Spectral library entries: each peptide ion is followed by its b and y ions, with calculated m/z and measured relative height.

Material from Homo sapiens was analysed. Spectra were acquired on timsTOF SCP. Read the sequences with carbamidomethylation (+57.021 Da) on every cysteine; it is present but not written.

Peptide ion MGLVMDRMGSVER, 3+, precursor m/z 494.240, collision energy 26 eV
302.153,39 = b3
304.162,41 = y2
417.716,59 = y7++
475.230,44 = y8++
532.262,75 = b5
540.750,28 = y9++
547.283,46 = y5
590.284,100 = y10++
646.826,65 = y11++
675.337,42 = y12++
678.324,24 = y6

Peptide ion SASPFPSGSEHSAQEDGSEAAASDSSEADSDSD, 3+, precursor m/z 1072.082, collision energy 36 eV
221.077,77 = y2
336.104,76 = y3
423.136,100 = y4
490.230,48 = b5
538.163,30 = y5
609.200,55 = y6
621.773,83 = b13++
738.242,24 = y7
825.274,91 = y8
879.864,55 = b18++
912.307,45 = y9
979.904,28 = b20++
1015.422,61 = b21++
1050.941,86 = b22++
1084.469,10 = b11
1114.365,73 = y11
1151.970,78 = b24++

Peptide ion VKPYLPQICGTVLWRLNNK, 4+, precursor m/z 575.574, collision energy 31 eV
228.171,55 = b2
325.223,59 = b3
349.715,100 = b6++
470.287,54 = b8++
472.277,32 = y7++
521.811,60 = y8++
550.302,95 = b9++
600.846,64 = y10++
644.384,68 = y5
680.861,51 = y11++
737.403,58 = y12++
826.482,41 = b7
830.463,13 = y6
939.566,67 = b8
943.547,11 = y7
1042.616,23 = y8

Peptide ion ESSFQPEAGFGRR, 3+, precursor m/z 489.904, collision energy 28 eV
296.669,56 = y5++
331.220,52 = y2
396.709,47 = y7++
445.236,76 = y8++
509.265,100 = y9++
582.799,45 = y10++
592.331,77 = y5
626.315,66 = y11++
663.369,36 = y6
669.831,7 = y12++
792.411,7 = y7
876.373,17 = b8
889.464,35 = y8

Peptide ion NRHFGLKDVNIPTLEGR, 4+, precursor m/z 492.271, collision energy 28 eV
232.140,80 = y2
271.151,36 = b2
288.161,69 = y5++
336.687,87 = y6++
361.183,59 = y3
408.210,35 = b3
474.267,85 = y4
484.757,100 = b8++
534.291,66 = b9++
555.279,51 = b4
557.299,43 = y10++
575.315,77 = y5
591.312,47 = b10++
612.300,28 = b5
672.367,80 = y6
725.384,9 = b6

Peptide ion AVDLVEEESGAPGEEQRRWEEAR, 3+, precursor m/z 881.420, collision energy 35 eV
286.140,100 = b3
375.199,33 = y3
399.224,67 = b4
498.292,52 = b5
565.794,76 = y8++
630.316,63 = y9++
690.321,24 = y5
771.874,76 = y12++
835.903,22 = y14++
879.419,36 = y15++
1122.517,42 = y19++
1199.051,26 = b21++

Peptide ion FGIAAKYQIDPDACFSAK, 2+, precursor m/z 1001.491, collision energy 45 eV
305.182,100 = y3
452.250,62 = y4
588.350,34 = b6
612.281,54 = y5
683.318,36 = y6
751.414,34 = b7
879.472,52 = b8
895.398,76 = y8
1010.425,47 = y9

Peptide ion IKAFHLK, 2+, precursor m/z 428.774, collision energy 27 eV
242.186,100 = b2
544.324,81 = y4
597.351,46 = b5
615.361,79 = y5
743.456,45 = y6

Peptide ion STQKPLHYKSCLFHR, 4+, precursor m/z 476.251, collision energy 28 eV
312.178,33 = y2
410.200,64 = y6++
445.241,36 = b4
459.246,100 = y3
474.248,29 = y7++
542.293,18 = b5
542.301,15 = b9++
555.779,26 = y8++
572.330,18 = y4
624.309,48 = y9++
655.377,20 = b6
680.851,40 = y10++
722.374,24 = b12++
729.377,11 = y11++
732.361,23 = y5
793.425,24 = y12++
819.393,4 = y6
947.488,16 = y7
1110.551,25 = y8

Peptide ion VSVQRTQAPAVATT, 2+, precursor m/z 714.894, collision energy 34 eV
221.113,74 = y2
292.150,82 = y3
391.219,53 = y4
559.309,85 = y6
570.336,53 = b5
630.346,26 = y7
671.383,25 = b6
799.442,57 = b7
859.452,43 = y9
870.479,100 = b8
1038.569,46 = b10
1137.637,29 = b11
1208.675,26 = b12

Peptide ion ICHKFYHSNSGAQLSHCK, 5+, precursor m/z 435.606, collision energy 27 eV
274.122,60 = b2
307.143,100 = y2
411.181,50 = b3
444.202,69 = y3
531.234,62 = y4
537.253,73 = b8++
551.259,21 = y10++
594.274,71 = b9++
594.775,59 = y11++
644.318,50 = y5
686.344,73 = b5
849.408,43 = b6

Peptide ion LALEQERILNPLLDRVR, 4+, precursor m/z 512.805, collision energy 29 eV
215.648,68 = y3++
274.187,39 = y2
298.213,24 = b3
386.245,17 = y6++
430.288,59 = y3
434.772,100 = y7++
477.274,62 = b8++
491.793,43 = y8++
545.315,65 = y4
548.335,62 = y9++
604.877,41 = y10++
639.364,77 = b11++
658.399,44 = y5
682.928,21 = y11++
752.448,66 = b13++
771.484,18 = y6
811.478,34 = y13++
840.457,20 = b7
868.536,17 = y7
876.000,68 = y14++
953.541,32 = b8
982.579,31 = y8

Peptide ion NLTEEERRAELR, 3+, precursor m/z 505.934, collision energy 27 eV
228.134,20 = b2
288.203,48 = y2
322.696,27 = y5++
329.182,13 = b3
400.746,100 = y6++
417.246,11 = y3
458.225,24 = b4
465.267,46 = y7++
488.283,35 = y4
514.760,31 = b8++
529.789,25 = y8++
587.267,13 = b5
594.310,35 = y9++
614.799,33 = b10++
644.384,30 = y5
644.834,58 = y10++
701.376,33 = y11++
872.411,13 = b7